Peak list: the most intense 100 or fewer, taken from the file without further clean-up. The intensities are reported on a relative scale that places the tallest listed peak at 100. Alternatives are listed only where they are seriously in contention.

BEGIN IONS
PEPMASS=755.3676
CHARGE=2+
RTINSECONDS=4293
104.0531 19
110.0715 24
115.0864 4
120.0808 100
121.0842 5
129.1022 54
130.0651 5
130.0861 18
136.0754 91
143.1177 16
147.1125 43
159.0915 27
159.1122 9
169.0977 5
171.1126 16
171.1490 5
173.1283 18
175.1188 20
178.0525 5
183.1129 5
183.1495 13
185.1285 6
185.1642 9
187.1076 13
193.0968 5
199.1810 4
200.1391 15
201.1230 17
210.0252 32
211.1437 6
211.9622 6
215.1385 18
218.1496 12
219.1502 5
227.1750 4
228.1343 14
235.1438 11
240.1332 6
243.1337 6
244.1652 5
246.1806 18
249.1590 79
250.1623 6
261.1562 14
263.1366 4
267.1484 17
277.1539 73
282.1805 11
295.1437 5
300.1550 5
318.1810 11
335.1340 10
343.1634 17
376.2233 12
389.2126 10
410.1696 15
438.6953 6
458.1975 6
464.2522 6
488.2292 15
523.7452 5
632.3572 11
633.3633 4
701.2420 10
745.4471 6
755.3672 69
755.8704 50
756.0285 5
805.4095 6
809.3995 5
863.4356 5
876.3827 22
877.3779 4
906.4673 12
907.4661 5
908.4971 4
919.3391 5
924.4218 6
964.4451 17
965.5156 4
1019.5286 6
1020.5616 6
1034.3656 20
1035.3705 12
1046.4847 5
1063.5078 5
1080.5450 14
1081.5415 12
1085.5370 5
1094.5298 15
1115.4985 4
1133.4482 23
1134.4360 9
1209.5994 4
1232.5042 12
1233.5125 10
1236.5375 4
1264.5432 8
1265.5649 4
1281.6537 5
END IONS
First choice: RADDFAAEVASMVK, very likely
Precursor mass error: -5.7 ppm; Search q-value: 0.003; Order taken from the database: R1-D4, F5-E8, S11-M12
Peak identities: 147.1125 (y1), 246.1806 (y2), 464.2522 (y4), 458.1975 (b4), 876.3827 (b8), 438.6953 (b8++), 488.2292 (b9++), 1046.4847 (b10), 523.7452 (b10++), 129.1022 (y1-H2O), 130.0861 (y1-NH3), 1265.5649 (y12-NH3), 1115.4985 (b11-H2O), 755.3672 (precursor++), 300.1550 (int AEV), 104.0531 (Imm-M), 120.0808 (Imm-F), 121.0842 (Imm-F 13C), 755.8704 (precursor++ 13C)

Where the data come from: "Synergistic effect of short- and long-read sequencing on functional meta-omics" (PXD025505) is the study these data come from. Conditions of this sample: organism: human gut metagenome; material: feces; clinical group: healthy; extract: protein fraction from sequential DNA/RNA/protein extraction, in-gel tryptic digest. The digestion used trypsin. Which instrument? Q Exactive HF.